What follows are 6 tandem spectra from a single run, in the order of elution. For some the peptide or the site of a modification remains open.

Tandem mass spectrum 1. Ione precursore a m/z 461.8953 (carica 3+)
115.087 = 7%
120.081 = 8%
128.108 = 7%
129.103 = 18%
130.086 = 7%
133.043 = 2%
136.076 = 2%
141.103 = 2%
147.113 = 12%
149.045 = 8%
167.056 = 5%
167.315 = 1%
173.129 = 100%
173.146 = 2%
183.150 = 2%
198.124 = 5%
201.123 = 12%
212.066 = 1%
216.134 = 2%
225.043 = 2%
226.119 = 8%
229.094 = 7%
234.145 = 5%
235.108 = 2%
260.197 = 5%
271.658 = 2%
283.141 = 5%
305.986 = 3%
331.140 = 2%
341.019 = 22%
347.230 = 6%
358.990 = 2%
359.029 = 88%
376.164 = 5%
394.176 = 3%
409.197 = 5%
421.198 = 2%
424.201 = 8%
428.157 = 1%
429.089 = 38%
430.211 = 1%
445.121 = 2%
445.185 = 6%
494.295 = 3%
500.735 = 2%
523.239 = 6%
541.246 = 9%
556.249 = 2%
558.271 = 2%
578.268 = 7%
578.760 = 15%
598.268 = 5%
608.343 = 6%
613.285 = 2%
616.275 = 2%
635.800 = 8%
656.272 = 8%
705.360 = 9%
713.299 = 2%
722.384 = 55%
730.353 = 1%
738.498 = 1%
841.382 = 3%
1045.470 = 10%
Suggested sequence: LPQGFK(+57.02)DFC(+57.02)SK 75%
Neutral mass: 1382.664 Da
Assigned peaks: 147.113 -> y1+; 234.145 -> y2+; 394.176 -> y3+; 541.246 -> y4+; 656.272 -> y5+; 841.382 -> y6+; 421.198 -> y6++; 1045.470 -> y8+; 523.239 -> y8++; 635.800 -> y10++; 424.201 -> y10+++; 129.103 -> y1-H2O+; 130.086 -> y1-NH3+; 216.134 -> y2-H2O+; 376.164 -> y3-H2O+; 578.268 -> y9-H2O++; 578.760 -> y9-NH3++; 183.150 -> a2+; 120.081 -> F immonium; 133.043 -> C(cam) immonium

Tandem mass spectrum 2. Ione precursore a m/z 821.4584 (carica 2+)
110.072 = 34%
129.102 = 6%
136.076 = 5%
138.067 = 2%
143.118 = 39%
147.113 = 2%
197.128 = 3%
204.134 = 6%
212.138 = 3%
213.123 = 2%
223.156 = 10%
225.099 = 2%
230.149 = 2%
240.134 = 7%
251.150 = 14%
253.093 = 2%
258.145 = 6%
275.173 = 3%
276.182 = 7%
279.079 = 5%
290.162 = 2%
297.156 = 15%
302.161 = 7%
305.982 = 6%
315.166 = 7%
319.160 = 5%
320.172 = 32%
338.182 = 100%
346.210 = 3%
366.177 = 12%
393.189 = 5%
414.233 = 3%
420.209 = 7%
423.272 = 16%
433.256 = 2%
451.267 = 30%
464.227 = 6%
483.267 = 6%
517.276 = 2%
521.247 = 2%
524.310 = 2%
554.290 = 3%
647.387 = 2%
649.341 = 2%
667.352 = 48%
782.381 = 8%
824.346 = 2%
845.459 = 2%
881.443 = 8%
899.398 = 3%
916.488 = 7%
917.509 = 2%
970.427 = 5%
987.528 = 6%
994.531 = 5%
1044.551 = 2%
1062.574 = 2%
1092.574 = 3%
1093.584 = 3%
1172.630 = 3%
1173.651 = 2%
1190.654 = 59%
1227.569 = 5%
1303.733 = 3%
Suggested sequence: LSHLPVIVDPSHAAGK selected as M+1 99%
PTMs: none
Molecular formula: C74H121N21O21
Intensity explained: 69%
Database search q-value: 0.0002
From protein: 3-deoxy-D-arabino-heptulosonate 7-phosphate synthase (aroF1, Q187E1)
Protein's organism: Clostridioides difficile
Neutral mass: 1640.902 Da (M+1 peak)
Order taken from the database: L1-H3, P5-V6, P10-S11
Assigned peaks: 147.113 -> y1+; 204.134 -> y2+; 275.173 -> y3+; 346.210 -> y4+; 483.267 -> y5+; 667.352 -> y7+; 782.381 -> y8+; 881.443 -> y9+; 994.531 -> y10+; 1190.654 -> y12+; 1303.733 -> y13+; 338.182 -> b3+; 451.267 -> b4+; 647.387 -> b6+; 129.102 -> y1-H2O+; 258.145 -> y3-NH3+; 649.341 -> y7-H2O+; 320.172 -> b3-H2O+; 433.256 -> b4-H2O+; 423.272 -> a4+; 197.128 -> int PV; 223.156 -> int HL-CO; 225.099 -> int SH; 251.150 -> int HL; 393.189 -> int PSHA; 464.227 -> int PSHAA; 521.247 -> int PSHAAG; 524.310 -> int PVIVD; 110.072 -> H immonium

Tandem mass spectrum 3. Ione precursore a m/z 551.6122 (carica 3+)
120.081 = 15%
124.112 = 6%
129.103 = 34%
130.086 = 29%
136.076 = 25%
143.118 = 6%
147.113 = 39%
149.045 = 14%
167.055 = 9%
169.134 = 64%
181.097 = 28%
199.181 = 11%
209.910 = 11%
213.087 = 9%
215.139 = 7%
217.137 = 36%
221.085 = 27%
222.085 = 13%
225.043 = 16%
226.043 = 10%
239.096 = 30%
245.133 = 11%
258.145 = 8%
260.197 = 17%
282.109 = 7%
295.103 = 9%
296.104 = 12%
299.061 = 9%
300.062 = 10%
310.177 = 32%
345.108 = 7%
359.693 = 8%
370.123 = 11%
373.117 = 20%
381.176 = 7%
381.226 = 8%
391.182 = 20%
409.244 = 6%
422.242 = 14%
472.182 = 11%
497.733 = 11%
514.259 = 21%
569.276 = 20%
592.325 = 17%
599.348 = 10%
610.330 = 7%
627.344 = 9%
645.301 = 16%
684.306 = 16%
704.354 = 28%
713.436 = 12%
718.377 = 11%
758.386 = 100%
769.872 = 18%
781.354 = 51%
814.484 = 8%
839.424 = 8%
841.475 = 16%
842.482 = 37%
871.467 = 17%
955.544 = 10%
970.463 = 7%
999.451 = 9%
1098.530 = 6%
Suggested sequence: LMIREDLPDC(+57.02)VYK selected as M+1 99%
PTMs: carbamidomethylation on C10
Molecular formula: C72H118N18O22S2
Intensity explained: 46%
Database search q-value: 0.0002
From protein: Protein translocase subunit SecA 1 (secA1, Q18CN0)
Protein's organism: Clostridioides difficile
Neutral mass: 1651.815 Da (M+1 peak)
Order taken from the database: I3-D6
Assigned peaks: 147.113 -> y1+; 310.177 -> y2+; 409.244 -> y3+; 569.276 -> y4+; 684.306 -> y5+; 781.354 -> y6+; 391.182 -> y6++; 704.354 -> y11++; 769.872 -> y12++; 245.133 -> b2+; 758.386 -> b6+; 871.467 -> b7+; 129.103 -> y1-H2O+; 130.086 -> y1-NH3+; 217.137 -> a2+; 373.117 -> int PDC(+57.02); 514.259 -> int IRED; 136.076 -> Y immonium

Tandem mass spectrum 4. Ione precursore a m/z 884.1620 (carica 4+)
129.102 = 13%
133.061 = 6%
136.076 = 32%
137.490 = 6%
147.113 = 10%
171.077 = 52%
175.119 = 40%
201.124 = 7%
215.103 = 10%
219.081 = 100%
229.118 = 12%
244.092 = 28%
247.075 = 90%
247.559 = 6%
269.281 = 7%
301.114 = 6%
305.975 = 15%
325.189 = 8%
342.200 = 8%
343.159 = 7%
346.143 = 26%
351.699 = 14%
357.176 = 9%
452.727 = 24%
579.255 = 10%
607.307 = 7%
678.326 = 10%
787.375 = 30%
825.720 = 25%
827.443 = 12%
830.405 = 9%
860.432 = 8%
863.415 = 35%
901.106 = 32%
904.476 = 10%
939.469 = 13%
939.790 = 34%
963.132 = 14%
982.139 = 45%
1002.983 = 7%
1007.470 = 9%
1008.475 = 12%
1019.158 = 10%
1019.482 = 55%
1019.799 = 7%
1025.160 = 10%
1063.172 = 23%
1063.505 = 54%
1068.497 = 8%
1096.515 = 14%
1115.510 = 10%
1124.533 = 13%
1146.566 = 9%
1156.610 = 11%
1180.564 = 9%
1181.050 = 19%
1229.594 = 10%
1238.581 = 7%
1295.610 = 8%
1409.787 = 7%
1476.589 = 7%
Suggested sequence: DMVDQGADIIDLGGESTRPGHSYVDSDEELRR selected as M+1 90%
PTMs: none
Molecular formula: C145H230N44O57S
Intensity explained: 65%
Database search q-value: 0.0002
From protein: Dihydropteroate synthase (folP, Q18BX0)
Protein's organism: Clostridioides difficile
Neutral mass: 3532.619 Da (M+1 peak)
Order taken from the database: D1-M2, D4-Q5, A7-D8, L12-V24, S26-D27, E28-R31
Assigned peaks: 175.119 -> y1+; 351.699 -> y5++; 452.727 -> y7++; 1019.482 -> y8+; 1180.564 -> y21++; 787.375 -> y21+++; 825.720 -> y22+++; 863.415 -> y23+++; 901.106 -> y24+++; 963.132 -> y26+++; 982.139 -> y27+++; 1063.172 -> y29+++; 247.075 -> b2+; 346.143 -> b3+; 1115.510 -> y20-NH3++; 219.081 -> a2+; 201.124 -> int DI-CO; 215.103 -> int VD; 229.118 -> int DI; 244.092 -> int DQ; 301.114 -> int DQG; 342.200 -> int DII; 343.159 -> int VDQ; 357.176 -> int GADI; 136.076 -> Y immonium; 1063.505 -> y29+++ isotope

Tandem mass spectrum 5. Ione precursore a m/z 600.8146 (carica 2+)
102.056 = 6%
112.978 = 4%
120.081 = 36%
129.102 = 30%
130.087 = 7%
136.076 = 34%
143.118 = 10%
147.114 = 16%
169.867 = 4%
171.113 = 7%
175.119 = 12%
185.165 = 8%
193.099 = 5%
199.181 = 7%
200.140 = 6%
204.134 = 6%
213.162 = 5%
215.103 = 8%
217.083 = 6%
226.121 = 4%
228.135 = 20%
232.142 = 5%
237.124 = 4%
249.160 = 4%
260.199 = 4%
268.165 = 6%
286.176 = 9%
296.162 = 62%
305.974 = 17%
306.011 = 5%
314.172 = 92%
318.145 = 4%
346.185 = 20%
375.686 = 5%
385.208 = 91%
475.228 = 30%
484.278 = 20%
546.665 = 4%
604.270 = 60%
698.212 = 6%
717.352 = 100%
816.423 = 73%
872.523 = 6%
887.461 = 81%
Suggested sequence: (+27.99)-VSVAVLEENGR 90%
PTMs: formylation on the N-terminus
Molecular formula: C50H85N15O19
Intensity explained: 74%
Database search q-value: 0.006
From protein: Aminotransferase (CD630_36640, Q181R8)
Protein's organism: Clostridioides difficile
Neutral mass: 1199.615 Da
Order taken from the database: V1-S2
Assigned peaks: 175.119 -> y1+; 232.142 -> y2+; 346.185 -> y3+; 475.228 -> y4+; 604.270 -> y5+; 717.352 -> y6+; 816.423 -> y7+; 887.461 -> y8+; 215.103 -> b2+; 314.172 -> b3+; 385.208 -> b4+; 484.278 -> b5+; 296.162 -> b3-H2O+; 286.176 -> a3+; 143.118 -> int VA-CO; 171.113 -> int VA; 185.165 -> int VL-CO; 213.162 -> int VL; 102.056 -> E immonium

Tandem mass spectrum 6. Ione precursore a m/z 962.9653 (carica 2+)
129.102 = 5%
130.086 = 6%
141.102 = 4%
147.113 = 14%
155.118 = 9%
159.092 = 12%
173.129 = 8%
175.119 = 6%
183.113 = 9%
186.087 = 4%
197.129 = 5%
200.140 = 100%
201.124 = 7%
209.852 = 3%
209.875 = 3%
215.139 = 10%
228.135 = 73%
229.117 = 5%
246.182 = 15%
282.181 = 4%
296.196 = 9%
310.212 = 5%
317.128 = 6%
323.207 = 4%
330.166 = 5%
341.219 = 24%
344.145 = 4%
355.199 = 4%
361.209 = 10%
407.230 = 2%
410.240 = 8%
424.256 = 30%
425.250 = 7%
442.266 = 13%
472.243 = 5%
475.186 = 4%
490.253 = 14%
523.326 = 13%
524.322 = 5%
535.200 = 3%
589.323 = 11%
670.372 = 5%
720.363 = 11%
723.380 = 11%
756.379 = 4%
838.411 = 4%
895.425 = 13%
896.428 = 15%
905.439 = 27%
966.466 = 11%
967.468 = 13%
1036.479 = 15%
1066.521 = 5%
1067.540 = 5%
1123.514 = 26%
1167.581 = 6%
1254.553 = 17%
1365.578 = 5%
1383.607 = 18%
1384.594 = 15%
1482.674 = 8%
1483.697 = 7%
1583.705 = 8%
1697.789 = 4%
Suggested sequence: NILTVEMSMGQMVEDVK selected as M+1 99%
PTMs: none
Molecular formula: C80H138N20O28S3
Intensity explained: 75%
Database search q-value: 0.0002
From protein: Ferredoxin/flavodoxin oxidoreductase,alpha subunit (CD630_01160, Q18CK8)
Protein's organism: Clostridioides difficile
Neutral mass: 1923.916 Da (M+1 peak)
Order taken from the database: N1-I2, G10-Q11
Assigned peaks: 147.113 -> y1+; 246.182 -> y2+; 361.209 -> y3+; 490.253 -> y4+; 589.323 -> y5+; 720.363 -> y6+; 905.439 -> y8+; 1036.479 -> y9+; 1123.514 -> y10+; 1254.553 -> y11+; 1383.607 -> y12+; 1482.674 -> y13+; 1583.705 -> y14+; 228.135 -> b2+; 341.219 -> b3+; 442.266 -> b4+; 670.372 -> b6+; 129.102 -> y1-H2O+; 130.086 -> y1-NH3+; 472.243 -> y4-H2O+; 1365.578 -> y12-H2O+; 896.428 -> y16-H2O++; 323.207 -> b3-H2O+; 424.256 -> b4-H2O+; 523.326 -> b5-H2O+; 200.140 -> a2+; 173.129 -> int TV-CO; 183.113 -> int TV-H2O; 186.087 -> int GQ; 197.129 -> int LT-H2O; 201.124 -> int TV; 215.139 -> int LT; 229.117 -> int VE; 317.128 -> int MGQ; 330.166 -> int TVE; 344.145 -> int VED; 475.186 -> int MVED

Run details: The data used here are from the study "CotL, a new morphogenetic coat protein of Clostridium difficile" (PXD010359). The sample originates from Clostridioides difficile 630. Experimental condition: strain: 630; material: spores; extract: total spore proteins, urea 8 M. Proteins were cut into peptides with trypsin. Mass spectrometer Q Exactive HF, fragmentation HCD.